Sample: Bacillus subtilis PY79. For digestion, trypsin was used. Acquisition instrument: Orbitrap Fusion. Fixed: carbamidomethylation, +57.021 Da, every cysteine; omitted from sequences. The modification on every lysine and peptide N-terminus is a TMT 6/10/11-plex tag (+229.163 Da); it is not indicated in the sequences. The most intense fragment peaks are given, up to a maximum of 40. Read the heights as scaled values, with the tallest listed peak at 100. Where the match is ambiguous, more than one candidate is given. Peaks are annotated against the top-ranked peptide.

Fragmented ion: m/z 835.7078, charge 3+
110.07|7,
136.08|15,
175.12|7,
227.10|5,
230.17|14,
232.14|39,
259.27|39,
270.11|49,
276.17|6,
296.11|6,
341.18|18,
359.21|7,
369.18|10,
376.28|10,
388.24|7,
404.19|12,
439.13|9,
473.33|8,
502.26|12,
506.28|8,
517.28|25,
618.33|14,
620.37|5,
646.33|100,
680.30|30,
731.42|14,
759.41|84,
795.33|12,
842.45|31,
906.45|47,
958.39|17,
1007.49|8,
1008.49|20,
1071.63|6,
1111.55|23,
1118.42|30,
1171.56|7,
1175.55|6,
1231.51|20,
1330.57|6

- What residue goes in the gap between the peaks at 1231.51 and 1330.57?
  A gap of 99.06 fits valine (V), residue mass 99.07.

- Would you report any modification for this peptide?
  Yes, oxidation on M6.

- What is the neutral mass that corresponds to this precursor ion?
  A neutral mass of 2504.102 Da follows from (m/z − 1.00728) × 3.

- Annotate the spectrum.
  175.12 y1
232.14 y2
404.19 y4
680.30 y6
795.33 y7
958.39 y8
1118.42 y9
1231.51 y10
1330.57 y11
388.24 b2
517.28 b3
646.33 b4
759.41 b5
906.45 b6
1175.55 b9
842.45 b6-CH4SO
1111.55 b9-CH4SO
618.33 a4
731.42 a5
270.11 int(PGD)
369.18 int(PGDV)
439.13 int(CYD)
136.08 Imm-Y
230.17 cleaved tag

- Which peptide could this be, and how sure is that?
  SAEELM(+15.99)PGDVICYDFEGDGR (99%)